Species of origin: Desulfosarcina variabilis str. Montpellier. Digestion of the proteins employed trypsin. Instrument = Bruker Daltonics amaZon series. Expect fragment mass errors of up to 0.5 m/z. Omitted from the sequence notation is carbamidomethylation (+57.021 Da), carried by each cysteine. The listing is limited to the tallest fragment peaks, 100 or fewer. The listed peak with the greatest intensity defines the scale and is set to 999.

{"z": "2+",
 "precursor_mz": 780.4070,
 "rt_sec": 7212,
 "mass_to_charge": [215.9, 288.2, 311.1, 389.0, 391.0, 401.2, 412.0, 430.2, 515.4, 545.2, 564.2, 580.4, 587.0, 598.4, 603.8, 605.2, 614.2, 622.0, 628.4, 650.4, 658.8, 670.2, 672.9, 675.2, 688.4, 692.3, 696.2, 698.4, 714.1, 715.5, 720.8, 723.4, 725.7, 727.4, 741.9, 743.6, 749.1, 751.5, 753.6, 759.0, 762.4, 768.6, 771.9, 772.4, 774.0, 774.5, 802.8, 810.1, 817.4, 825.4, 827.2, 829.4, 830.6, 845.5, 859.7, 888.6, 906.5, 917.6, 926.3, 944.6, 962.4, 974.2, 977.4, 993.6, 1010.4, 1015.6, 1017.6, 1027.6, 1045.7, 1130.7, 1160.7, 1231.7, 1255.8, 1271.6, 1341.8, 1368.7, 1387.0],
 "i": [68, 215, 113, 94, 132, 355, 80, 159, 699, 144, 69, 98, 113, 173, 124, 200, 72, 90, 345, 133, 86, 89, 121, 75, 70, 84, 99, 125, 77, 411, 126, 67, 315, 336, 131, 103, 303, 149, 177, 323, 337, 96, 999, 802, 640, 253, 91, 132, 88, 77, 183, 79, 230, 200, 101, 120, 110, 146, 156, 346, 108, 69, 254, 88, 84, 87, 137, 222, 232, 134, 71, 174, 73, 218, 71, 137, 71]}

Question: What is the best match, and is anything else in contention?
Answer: TNLTDADNSLNILR, 99%

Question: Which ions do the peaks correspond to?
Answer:
  215.9 b2
  288.2 y2
  311.1 b3-18
  401.2 y3
  430.2 b4
  515.4 y4
  545.2 b5
  598.4 b6-18
  628.4 y5
  672.9 y12^2
  698.4 y6-17
  715.5 y6
  829.4 y7
  845.5 b8
  944.6 y8
  1015.6 y9
  1027.6 b10-18
  1045.7 b10
  1130.7 y10
  1231.7 y11
  1255.8 b12-17
  1368.7 b13-17

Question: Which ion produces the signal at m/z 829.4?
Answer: m/z: 829.4 | Ion: y7 | Description: the last 7 residues (NSLNILR), charge 1+

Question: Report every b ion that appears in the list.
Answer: b2, b4, b5, b8 and b10.

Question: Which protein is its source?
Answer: Phosphoribosylaminoimidazolecarboxamide formyltransferase (DSCW_25610, A0A5K7Z9K2, Desulfosarcina widdelii), residues 100 to 113.

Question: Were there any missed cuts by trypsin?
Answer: Missed cleavages: none.